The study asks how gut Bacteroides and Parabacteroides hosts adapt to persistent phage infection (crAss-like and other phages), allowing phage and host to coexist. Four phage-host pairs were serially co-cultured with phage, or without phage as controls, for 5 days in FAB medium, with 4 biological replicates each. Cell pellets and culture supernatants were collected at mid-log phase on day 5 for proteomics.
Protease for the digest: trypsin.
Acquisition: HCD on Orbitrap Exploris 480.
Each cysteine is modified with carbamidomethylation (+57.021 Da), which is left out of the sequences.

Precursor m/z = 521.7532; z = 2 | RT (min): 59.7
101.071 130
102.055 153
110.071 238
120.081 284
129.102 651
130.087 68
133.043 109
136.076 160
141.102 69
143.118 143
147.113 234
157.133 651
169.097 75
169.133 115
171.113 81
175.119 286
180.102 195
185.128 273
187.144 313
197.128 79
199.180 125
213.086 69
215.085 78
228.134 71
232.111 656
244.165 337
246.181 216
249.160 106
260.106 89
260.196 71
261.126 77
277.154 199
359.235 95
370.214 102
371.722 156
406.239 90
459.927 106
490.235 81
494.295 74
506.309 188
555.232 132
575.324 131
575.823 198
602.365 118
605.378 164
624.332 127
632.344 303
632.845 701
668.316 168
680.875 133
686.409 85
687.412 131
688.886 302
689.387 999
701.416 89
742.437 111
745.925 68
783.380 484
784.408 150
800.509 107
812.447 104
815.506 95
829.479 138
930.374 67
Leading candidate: CVSSAFFPK
Estimated confidence: 90%
Molecular formula: C48H71N11O13S | Calculated monoisotopic mass: 1041.4954 Da | Error: -3.4 ppm | Matched intensity: 20% | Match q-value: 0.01 | Precursor neutral mass: 1041.492 Da
Identified fragments:
232.111 → a2
129.102 → y1-H2O
244.165 → y2
120.081 → imm(F)
147.113 → y1
133.043 → a1
260.106 → b2
130.087 → y1-NH3